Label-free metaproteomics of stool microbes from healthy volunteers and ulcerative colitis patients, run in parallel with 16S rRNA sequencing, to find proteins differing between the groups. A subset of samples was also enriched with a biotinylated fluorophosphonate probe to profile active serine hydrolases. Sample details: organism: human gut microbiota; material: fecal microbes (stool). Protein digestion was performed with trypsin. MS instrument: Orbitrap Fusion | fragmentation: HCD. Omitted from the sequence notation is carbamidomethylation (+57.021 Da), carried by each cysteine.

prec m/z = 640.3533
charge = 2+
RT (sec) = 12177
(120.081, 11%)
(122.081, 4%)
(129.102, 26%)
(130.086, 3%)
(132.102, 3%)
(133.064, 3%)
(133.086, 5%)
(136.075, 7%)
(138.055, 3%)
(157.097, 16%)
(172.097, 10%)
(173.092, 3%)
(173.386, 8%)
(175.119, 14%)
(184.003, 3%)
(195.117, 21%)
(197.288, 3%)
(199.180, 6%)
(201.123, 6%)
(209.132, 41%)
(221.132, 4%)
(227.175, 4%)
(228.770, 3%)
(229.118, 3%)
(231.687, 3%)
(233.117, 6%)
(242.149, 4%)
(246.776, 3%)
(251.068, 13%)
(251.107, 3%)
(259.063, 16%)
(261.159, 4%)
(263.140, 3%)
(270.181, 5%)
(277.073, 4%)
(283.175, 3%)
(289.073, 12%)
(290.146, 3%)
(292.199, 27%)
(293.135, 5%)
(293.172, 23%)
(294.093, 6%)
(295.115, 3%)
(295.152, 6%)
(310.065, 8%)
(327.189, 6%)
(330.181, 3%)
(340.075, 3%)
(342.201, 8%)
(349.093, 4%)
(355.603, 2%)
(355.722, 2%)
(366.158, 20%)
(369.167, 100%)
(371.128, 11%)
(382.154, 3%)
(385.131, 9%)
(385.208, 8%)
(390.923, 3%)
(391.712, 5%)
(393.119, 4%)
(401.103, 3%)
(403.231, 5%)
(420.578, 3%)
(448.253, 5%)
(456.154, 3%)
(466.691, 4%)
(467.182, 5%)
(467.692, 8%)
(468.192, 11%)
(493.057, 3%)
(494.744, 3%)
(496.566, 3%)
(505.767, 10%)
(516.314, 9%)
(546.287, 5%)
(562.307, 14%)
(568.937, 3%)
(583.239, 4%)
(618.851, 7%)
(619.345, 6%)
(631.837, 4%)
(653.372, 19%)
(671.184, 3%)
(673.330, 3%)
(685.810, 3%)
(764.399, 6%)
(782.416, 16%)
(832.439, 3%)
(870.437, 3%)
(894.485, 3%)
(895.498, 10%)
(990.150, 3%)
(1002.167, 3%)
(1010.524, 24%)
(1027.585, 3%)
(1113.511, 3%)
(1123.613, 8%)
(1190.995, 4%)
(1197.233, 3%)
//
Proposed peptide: [+43.0058]-ILDIEHLLDR
Confidence in the match: highly likely
Also possible: none
PTMs: carbamylation on the N-terminus | Mass error: -0.9 ppm | Intensity explained: 27% | Backbone bonds with an ion: 9 of 9 | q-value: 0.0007 | Precursor neutral mass: 1278.692 Da
Explained peaks:
a1: 129.102
y8: 1010.524
y5: 653.372
y6: 782.416
b1: 157.097
y1: 175.119
y9^2: 562.307
y7: 895.498
y8^2: 505.767
y4: 516.314
internal LDI: 342.201
b3: 385.208
y9: 1123.613
y5^2: 327.189
b6: 764.399
y7^2: 448.253
y3: 403.231
y6^2: 391.712
b2: 270.181
parent-NH3^2: 631.837
y2: 290.146